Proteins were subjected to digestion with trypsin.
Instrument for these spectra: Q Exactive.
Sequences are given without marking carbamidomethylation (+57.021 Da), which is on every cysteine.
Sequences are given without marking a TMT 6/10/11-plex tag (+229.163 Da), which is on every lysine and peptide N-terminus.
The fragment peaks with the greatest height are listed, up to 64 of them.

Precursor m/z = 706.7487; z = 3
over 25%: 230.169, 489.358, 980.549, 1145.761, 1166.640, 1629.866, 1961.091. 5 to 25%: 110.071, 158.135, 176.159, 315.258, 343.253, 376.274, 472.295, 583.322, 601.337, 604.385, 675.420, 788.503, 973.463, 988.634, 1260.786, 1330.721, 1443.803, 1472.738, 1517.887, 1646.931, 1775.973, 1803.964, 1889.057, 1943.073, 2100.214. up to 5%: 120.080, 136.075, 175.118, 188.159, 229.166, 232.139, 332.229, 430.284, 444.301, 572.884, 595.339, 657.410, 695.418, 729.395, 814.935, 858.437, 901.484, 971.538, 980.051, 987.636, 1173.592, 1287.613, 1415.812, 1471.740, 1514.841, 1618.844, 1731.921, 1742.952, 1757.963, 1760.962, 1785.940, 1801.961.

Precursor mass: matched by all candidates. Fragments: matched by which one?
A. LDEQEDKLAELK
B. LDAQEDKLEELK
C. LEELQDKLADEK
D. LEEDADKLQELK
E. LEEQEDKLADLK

The answer is LEEQEDKLADLK, option E. Number of matched b and y ions: 6 for A, 6 for B, 8 for C, 11 for D and 22 for E.

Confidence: 99%
Annotation: 230.17 is intact tag, 315.26 is a1, 343.25 is b1, 376.27 is y1, 444.30 is a2, 472.30 is b2, 489.36 is y2, 583.32 is b3-H2O, 601.34 is b3, 604.39 is y3, 657.41 is y4-H2O, 675.42 is y4, 695.42 is y8²⁺, 729.40 is b4, 788.50 is y5, 858.44 is b5, 973.46 is b6, 1145.76 is y6, 1260.79 is y7, 1330.72 is b7, 1415.81 is a8, 1443.80 is b8, 1514.84 is b9, 1517.89 is y9, 1629.87 is b10, 1646.93 is y10, 1742.95 is b11, 1757.96 is y11-H2O, 1775.97 is y11